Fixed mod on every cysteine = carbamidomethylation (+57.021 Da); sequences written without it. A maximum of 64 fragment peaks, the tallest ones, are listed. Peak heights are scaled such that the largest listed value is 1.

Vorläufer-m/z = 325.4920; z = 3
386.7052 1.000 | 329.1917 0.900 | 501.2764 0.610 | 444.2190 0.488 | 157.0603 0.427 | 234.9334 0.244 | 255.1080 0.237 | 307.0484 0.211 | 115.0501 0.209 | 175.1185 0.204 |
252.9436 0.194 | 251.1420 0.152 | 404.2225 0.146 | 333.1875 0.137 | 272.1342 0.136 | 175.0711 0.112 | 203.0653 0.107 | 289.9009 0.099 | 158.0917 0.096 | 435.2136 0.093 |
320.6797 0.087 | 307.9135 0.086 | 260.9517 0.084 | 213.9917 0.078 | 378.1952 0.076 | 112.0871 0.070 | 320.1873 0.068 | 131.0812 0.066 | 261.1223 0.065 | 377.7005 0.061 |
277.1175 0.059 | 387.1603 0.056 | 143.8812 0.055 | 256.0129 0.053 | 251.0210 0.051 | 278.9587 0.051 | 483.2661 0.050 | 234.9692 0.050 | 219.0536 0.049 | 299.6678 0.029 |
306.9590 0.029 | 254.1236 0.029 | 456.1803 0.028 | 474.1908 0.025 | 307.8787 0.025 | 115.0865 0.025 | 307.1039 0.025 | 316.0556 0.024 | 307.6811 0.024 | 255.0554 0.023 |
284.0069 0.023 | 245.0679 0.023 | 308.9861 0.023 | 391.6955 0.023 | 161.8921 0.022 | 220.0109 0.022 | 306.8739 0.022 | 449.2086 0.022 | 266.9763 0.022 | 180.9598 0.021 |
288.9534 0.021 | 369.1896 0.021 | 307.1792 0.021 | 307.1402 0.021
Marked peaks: 175.12 -> y1 | 333.19 -> y3 | 404.22 -> y4 | 501.28 -> y5 | 251.14 -> y5++ | 329.19 -> y6++ | 386.71 -> y7++ | 444.22 -> y8++ | 203.07 -> b2 | 474.19 -> b4 | 158.09 -> y1-NH3 | 483.27 -> y5-H2O | 320.19 -> y6-H2O++ | 320.68 -> y6-NH3++ | 377.70 -> y7-H2O++ | 378.20 -> y7-NH3++ | 435.21 -> y8-H2O++ | 456.18 -> b4-H2O | 277.12 -> b5-H2O++ | 175.07 -> a2 | 272.13 -> int(DR) | 369.19 -> int(DRP) | 387.16 -> int(DDR) | 112.09 -> imm. R-NH3
Candidate peptides:
1) SDDRPAGTR	99%
Modifications: none; Chemical formula: C37H63N15O16; Explained intensity: 63%; Observed mass: 973.454 Da; Order not fixed by the main ion series: G7-T8

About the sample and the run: In terms of species, the sample is from Homo sapiens. For these spectra the fragmentation method was HCD.